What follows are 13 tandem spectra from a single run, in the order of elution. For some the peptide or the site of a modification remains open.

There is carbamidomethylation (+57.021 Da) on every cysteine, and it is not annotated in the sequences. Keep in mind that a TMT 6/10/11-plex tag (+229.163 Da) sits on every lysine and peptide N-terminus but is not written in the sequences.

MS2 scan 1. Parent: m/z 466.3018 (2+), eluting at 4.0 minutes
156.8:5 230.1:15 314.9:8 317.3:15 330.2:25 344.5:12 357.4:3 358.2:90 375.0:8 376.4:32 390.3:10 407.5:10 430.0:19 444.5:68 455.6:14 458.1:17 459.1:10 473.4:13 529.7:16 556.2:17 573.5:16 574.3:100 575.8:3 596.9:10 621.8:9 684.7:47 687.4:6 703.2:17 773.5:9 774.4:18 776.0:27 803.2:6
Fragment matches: none made
Possible identities: none found

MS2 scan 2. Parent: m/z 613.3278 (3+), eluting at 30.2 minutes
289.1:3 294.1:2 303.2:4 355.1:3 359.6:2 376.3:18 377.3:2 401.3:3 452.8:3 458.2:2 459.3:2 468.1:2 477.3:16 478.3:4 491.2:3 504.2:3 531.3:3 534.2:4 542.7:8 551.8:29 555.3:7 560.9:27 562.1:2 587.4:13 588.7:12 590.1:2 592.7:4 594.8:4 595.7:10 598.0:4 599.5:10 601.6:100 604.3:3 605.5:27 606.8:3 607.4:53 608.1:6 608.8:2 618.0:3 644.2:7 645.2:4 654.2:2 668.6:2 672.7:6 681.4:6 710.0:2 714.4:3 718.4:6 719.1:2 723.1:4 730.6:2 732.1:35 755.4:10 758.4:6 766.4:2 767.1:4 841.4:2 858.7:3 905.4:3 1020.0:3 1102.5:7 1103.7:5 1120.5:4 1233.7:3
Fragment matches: none made
Possible identities: no peptide assigned

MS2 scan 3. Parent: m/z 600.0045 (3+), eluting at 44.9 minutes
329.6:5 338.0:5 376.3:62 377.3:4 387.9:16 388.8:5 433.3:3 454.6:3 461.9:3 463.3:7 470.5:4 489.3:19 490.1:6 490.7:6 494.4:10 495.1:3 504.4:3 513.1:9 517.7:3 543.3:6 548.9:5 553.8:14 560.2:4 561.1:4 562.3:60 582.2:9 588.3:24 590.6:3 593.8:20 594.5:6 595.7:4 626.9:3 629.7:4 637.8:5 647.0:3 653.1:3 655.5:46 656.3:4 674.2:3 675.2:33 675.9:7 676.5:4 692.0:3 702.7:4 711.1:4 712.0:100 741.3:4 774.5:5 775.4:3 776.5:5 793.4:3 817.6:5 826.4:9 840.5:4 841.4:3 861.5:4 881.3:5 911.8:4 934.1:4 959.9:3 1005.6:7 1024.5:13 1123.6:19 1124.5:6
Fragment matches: y1 376.3 | y1 M+1 377.3 | y4++ 387.9 | y2 489.3 | y2 M+1 490.1 | b7++ 513.1 | b8-H2O++ or b8-NH3++ 553.8 | b8++ 562.3 | b9++ 655.5 | y3 675.2 | b10++ 712.0 | y4 774.5 | y4 M+1 775.4 | b7 1024.5 | b8 1123.6 | b8 M+1 1124.5
Possible identities:
1) MNYSDAIVWLK [fairly confident, 90%]
Order taken from the database: M1-I7

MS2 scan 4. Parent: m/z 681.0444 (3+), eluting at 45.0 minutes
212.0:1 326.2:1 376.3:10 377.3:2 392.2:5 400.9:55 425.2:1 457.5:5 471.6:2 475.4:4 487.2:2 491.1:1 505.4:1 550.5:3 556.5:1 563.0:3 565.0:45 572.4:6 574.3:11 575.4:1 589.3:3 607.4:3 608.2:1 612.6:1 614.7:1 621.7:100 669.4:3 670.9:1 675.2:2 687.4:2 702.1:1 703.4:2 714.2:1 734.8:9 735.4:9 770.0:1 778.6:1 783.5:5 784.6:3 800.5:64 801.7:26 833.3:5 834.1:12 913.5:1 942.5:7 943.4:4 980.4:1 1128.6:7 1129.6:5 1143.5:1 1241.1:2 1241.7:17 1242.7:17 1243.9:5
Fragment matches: none made
Possible identities: no peptide assigned

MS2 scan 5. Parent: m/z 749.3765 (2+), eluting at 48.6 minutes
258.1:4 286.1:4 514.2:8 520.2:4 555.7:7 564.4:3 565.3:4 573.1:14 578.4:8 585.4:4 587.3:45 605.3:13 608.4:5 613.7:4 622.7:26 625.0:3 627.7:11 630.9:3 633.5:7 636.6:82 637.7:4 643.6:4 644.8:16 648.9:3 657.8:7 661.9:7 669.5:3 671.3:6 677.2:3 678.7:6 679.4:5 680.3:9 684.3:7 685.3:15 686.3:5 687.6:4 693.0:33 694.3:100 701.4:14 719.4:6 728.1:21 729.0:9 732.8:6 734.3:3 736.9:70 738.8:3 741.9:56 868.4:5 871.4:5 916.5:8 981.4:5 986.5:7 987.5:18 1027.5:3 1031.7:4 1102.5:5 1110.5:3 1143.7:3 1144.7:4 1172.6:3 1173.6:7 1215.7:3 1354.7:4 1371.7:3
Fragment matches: none made
Possible identities: unidentified

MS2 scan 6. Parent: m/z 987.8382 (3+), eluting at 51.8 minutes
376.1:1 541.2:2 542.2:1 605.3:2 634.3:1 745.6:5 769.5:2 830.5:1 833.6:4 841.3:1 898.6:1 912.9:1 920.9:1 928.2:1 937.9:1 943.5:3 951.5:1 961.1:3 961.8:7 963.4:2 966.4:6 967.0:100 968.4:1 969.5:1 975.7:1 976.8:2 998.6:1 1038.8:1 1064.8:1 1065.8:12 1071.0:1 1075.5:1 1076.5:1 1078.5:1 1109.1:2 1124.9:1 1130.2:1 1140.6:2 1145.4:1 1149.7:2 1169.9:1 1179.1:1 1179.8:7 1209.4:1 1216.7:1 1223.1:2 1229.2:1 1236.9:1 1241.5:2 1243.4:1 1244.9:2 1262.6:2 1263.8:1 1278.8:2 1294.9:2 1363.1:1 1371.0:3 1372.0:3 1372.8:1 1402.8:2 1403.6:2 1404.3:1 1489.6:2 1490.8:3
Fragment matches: none made
Possible identities: none found

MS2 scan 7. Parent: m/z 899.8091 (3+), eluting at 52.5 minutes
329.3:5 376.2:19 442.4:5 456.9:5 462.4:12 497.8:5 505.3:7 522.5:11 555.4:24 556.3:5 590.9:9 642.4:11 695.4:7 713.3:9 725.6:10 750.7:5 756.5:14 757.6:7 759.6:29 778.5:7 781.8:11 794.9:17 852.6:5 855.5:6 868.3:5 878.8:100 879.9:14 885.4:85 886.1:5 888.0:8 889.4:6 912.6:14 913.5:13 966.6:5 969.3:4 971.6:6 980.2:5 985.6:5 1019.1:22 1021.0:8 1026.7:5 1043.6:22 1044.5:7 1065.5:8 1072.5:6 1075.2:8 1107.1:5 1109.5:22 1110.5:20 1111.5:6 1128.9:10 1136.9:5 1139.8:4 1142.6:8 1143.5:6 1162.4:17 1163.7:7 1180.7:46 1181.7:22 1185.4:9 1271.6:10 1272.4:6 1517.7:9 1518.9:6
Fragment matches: none made
Possible identities: none found

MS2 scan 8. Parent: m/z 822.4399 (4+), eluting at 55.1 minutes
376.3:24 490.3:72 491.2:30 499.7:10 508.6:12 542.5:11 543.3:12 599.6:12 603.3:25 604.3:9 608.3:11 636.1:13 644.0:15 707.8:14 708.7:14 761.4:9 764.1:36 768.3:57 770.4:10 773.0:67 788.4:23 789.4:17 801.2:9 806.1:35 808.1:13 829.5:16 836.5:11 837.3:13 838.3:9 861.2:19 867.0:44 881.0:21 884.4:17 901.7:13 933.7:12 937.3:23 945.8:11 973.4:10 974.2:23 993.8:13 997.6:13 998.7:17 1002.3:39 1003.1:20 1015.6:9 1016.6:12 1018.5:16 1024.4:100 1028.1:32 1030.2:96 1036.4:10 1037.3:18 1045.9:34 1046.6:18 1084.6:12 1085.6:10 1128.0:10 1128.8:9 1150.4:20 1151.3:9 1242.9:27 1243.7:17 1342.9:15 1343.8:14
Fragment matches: none made
Possible identities: no peptide assigned

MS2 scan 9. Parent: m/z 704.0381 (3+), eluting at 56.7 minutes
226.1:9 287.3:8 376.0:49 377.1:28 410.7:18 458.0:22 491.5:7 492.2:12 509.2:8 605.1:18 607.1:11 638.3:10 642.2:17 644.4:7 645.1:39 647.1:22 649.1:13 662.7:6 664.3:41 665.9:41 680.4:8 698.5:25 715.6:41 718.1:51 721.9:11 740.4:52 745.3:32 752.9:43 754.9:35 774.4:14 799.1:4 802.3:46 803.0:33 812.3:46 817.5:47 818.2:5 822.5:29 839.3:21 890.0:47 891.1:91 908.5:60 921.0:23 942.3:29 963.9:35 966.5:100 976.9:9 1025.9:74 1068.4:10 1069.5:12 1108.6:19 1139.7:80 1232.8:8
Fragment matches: none made
Possible identities: unassigned

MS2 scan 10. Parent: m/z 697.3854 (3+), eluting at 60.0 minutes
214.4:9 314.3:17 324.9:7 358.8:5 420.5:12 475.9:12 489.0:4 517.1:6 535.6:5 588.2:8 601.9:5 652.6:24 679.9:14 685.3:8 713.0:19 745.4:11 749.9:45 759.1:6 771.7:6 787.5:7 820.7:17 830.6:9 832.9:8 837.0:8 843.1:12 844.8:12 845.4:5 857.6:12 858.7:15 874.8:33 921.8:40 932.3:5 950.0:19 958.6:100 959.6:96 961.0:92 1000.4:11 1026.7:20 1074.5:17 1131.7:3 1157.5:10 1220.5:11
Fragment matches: none made
Possible identities: unidentified

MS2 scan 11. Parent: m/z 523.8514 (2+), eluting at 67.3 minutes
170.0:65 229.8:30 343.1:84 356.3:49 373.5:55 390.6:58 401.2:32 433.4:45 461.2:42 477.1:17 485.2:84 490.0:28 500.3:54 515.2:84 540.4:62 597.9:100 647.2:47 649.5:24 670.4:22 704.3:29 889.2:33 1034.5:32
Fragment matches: none made
Possible identities: no confident match

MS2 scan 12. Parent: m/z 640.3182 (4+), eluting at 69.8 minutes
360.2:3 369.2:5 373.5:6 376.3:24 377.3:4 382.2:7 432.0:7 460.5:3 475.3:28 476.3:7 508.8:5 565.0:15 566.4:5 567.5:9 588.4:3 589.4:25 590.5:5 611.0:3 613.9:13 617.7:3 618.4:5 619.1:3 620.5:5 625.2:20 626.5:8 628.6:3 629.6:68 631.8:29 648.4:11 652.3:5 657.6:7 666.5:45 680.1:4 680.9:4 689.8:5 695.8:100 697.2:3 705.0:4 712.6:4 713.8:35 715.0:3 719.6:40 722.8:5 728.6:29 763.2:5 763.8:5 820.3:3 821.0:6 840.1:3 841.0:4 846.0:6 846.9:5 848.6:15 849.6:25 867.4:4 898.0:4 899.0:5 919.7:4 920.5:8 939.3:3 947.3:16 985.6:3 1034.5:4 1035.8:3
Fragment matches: none made
Possible identities: unassigned

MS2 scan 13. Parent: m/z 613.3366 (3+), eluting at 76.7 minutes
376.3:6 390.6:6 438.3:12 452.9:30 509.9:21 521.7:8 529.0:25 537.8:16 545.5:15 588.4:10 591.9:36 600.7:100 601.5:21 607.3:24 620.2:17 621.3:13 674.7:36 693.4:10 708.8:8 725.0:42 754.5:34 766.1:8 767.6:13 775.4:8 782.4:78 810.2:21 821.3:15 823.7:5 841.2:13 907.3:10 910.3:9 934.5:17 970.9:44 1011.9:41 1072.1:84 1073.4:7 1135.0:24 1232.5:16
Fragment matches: none made
Possible identities: unidentified

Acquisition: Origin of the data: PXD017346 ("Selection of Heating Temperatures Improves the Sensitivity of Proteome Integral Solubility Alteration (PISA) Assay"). Sampled organism(s): Homo sapiens. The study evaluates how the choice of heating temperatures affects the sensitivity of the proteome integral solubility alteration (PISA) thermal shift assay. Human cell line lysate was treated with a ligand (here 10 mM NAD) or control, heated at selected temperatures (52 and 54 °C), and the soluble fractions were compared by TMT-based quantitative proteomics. Conditions of this sample: material: cell line lysate. The digestion used trypsin. Fragment spectra were generated by CID and measured on Orbitrap Fusion. Low-resolution MS/MS; allow 0.5 m/z on fragment masses.